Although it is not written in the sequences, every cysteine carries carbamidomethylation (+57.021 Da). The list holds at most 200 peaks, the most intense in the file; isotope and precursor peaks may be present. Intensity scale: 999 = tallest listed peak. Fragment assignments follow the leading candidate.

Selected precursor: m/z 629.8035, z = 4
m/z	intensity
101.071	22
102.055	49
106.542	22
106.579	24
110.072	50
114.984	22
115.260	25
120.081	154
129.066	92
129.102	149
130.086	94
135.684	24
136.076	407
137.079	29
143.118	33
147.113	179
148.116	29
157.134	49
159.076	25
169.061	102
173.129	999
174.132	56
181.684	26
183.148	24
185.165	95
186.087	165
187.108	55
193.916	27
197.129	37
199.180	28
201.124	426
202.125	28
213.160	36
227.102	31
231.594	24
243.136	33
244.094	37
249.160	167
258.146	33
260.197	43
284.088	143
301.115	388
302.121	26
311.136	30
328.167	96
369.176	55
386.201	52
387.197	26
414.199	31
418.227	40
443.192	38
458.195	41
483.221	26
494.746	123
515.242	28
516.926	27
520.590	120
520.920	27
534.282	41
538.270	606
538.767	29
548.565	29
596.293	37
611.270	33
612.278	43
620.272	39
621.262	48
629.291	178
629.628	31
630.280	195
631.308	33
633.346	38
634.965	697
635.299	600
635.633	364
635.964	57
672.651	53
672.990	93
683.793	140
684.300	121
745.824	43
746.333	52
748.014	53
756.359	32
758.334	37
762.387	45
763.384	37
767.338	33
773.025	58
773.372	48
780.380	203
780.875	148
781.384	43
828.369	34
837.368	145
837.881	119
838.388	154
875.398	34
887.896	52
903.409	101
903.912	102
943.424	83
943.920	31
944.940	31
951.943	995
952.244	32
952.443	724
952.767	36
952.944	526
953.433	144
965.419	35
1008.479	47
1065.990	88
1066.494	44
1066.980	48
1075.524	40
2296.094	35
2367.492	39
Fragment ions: y1 +K (147.113), y4 +ACR (534.282), y5 +V (633.346), y6 +E (762.387), y8++ +PE (494.746), y9 +S (1075.524), y9++ (538.270), y13++ (780.380), y13+++ (520.590), y14++ +D (837.881), y15++ +M (903.409), y16++ +P (951.943), y16+++ (634.965), y17++ +I (1008.479), y17+++ (672.651), y18++ +D (1065.990), b2 +SL (201.124), b3 +G (258.146), b4 +Q (386.201), y1-H2O (129.102), y1-NH3 (130.086), y16-NH3++ (943.424), b4-NH3 (369.176), b5-H2O (483.221), b6-H2O (596.293), a2 (173.129), int(GQ) (186.087), int(PE) (227.102), int(GQD) (301.115), int(LGQD) (414.199), Q immonium (101.071), E immonium (102.055), y1 13C (148.116), a2 13C (174.132), b2 13C (202.125), int(GQD) 13C (302.121), y13+++ 13C (520.920), y9++ 13C (538.767), y16+++ 13C (635.299), y16+++ 13C2 (635.633), y16+++ 13C3 (635.964), y17+++ 13C (672.990), y6 13C (763.384), y13++ 13C (780.875), y14++ 13C (838.388), y15++ 13C (903.912), y16-NH3++ 13C (943.920), y16++ 13C (952.443), y16++ 13C2 (952.944), y18++ 13C (1066.494)
Peptide candidates:
1. SLGQDIPMDQRAESPEEVACRK (firm, 99%)
Modifications: only the fixed ones | Explained intensity: 69% | Source protein: E3 ubiquitin-protein ligase HUWE1 (HUWE1, Q7Z6Z7) | Species: Homo sapiens | Order not fixed by the main ion series: S1-L2, Q10-E13, P15-E16, A19-R21

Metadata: Organism(s): Homo sapiens. Fragmentation was done with HCD.